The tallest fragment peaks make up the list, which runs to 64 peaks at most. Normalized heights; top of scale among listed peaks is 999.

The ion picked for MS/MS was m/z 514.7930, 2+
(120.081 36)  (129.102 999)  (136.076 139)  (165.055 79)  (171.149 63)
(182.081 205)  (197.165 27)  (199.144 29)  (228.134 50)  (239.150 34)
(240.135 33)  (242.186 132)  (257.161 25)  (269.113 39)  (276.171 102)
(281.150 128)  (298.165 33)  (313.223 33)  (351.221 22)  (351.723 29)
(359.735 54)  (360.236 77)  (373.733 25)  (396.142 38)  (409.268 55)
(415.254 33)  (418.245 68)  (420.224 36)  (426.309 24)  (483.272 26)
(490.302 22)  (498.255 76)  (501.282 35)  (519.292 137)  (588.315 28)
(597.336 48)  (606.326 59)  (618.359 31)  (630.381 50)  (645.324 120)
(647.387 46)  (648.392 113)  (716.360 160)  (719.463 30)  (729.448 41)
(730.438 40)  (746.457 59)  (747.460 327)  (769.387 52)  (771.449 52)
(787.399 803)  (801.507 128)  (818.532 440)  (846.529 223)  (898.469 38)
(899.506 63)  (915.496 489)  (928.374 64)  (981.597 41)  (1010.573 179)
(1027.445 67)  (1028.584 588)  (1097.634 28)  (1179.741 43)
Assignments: 120.081 (imm(F)), 136.076 (imm(Y)), 182.081 (y1), 242.186 (b2), 257.161 (b5-H2O++), 269.113 (y2), 313.223 (b3), 415.254 (b8-H2O++), 418.245 (int. KAAF), 498.255 (y4), 645.324 (y5), 716.360 (y6), 769.387 (y7-H2O), 787.399 (y7), 898.469 (y8-NH3), 915.496 (y8), 1028.584 (parent)
Candidates:
#1 IKAAFKTSY, near certain, 99%
Mods: none
Molecular formula: C49H77N11O13
Intensity explained: 41%
Species: Homo sapiens
Precursor neutral mass: 1027.571 Da

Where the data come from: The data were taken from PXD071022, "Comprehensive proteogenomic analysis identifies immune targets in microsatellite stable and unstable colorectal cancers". Taxonomy: Homo sapiens. The sample: material: primary tumor tissue (colon); clinical group: colorectal adenocarcinoma; extract: HLA class I peptides (W6/32 immunoprecipitation). Protease treatment was omitted before the peptides were measured. The instrument was Orbitrap Ascend.